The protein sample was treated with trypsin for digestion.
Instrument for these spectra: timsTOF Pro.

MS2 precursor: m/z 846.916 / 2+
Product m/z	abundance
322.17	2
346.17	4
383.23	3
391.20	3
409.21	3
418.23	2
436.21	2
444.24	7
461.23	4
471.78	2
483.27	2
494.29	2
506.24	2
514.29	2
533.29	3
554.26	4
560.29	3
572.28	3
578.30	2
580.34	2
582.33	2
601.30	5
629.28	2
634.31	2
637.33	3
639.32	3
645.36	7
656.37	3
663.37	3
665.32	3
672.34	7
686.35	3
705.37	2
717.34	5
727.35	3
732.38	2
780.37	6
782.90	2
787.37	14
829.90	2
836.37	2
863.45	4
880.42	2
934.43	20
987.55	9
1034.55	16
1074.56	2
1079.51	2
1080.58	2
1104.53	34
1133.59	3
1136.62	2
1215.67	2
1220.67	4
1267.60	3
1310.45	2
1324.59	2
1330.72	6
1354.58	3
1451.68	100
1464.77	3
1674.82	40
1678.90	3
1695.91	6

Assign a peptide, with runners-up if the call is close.
QLPSYGLFDAGFSYK (confidence 0.99)

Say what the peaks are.
322.17 = b3-NH3, 409.21 = b4-NH3, 572.28 = b5-NH3, 601.30 = y5, 629.28 = b6-NH3, 634.31 = y11 2+, 672.34 = y6, 717.34 = y13-H2O 2+, 782.90 = y14 2+, 787.37 = y7, 934.43 = y8, 1104.53 = y10, 1267.60 = y11, 1451.68 = y13

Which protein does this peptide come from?
TonB-dependent Receptor Plug Domain (SAMN05444388_10978, A0A1M5S0F2), residues 847 to 861.

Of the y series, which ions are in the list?
y5, y6, y7, y8, y10, y11, y13 and y14.